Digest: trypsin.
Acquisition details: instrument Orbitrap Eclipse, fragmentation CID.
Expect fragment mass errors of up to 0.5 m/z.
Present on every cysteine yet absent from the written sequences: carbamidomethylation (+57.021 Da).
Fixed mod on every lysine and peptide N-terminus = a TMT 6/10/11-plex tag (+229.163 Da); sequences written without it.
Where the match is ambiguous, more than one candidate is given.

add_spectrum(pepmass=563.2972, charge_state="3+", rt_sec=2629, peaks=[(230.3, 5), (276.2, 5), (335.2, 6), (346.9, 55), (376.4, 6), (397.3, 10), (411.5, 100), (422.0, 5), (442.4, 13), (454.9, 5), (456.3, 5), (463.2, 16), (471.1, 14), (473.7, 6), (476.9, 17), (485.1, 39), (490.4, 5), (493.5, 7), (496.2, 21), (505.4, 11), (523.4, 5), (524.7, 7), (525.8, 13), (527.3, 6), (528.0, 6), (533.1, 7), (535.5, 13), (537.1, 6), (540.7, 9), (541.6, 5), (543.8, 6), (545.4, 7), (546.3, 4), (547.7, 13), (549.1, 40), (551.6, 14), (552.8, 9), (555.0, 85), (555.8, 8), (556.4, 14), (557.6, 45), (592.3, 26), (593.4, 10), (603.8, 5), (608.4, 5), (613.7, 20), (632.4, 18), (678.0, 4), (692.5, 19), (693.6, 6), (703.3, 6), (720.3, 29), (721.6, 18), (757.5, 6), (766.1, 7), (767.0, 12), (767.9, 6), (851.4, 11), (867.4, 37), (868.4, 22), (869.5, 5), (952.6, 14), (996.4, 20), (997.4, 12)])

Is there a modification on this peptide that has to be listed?
Modifications to report: none.

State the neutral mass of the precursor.
The calculation (m/z − 1.00728) × 3 returns 1686.870 Da.

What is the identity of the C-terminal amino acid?
R = arginine.

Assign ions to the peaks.
335.2 y2 | 346.9 b4(2+) | 411.5 b5(2+) | 442.4 b2 | 463.2 y3 | 485.1 b6(2+) | 549.1 b7(2+) | 557.6 precursor-18(3+) | 592.3 y4 | 593.4 y4 iso1 | 613.7 b8(2+) | 692.5 b4 | 693.6 b4 iso1 | 703.3 y5-17 | 720.3 y5 | 757.5 b10(2+) | 867.4 y6 | 868.4 y6 iso1 | 996.4 y7 | 997.4 y7 iso1

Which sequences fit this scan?
VIIHEFQEQCR
Probability correct: 0.99
Other contenders: nothing close

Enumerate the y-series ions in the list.
y2, y3, y4, y5, y6 and y7.